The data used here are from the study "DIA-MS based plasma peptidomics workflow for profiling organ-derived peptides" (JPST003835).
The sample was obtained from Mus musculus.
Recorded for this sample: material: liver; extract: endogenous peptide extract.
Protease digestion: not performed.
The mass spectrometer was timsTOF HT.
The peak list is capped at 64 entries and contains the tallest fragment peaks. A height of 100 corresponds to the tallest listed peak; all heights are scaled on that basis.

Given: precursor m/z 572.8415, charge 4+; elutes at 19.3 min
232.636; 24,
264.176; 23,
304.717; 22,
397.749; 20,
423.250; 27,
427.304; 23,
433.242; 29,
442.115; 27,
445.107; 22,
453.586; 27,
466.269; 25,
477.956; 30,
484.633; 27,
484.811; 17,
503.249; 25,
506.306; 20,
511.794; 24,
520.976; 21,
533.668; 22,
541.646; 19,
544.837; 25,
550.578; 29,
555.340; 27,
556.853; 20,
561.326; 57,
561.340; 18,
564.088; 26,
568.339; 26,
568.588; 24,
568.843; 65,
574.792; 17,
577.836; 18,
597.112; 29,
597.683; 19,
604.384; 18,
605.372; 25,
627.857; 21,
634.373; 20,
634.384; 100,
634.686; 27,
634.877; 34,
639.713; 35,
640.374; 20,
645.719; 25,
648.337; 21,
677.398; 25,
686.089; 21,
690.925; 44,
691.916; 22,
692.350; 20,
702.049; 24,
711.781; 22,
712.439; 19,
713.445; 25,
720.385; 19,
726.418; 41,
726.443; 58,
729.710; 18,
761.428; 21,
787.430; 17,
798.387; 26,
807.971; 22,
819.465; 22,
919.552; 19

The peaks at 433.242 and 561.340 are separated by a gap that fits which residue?
The gap is 128.098, which matches lysine (K), residue mass 128.095.

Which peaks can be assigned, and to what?
b6-H2O^2 = 304.717 | b8-H2O^2 = 397.749 | b12^3 = 423.250 | int GIKK = 427.304 | y4 = 433.242 | b14^3 = 484.633 | b9^2 = 484.811 | y5 = 561.340 | prec-H2O^4 = 568.339 | prec-NH3^4 = 568.588 | b11-H2O^2 = 568.843 | b11^2 = 577.836 | y16^3 = 597.683 | b12^2 = 634.373 | y17^3 = 640.374 | b13^2 = 690.925 | b14^2 = 726.443 | b15^2 = 807.971 | y7-H2O = 819.465 | b17-H2O^2 = 919.552

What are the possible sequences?
AGIKKKGERADLIAYLKKATN
Assignment confidence: secure, 99%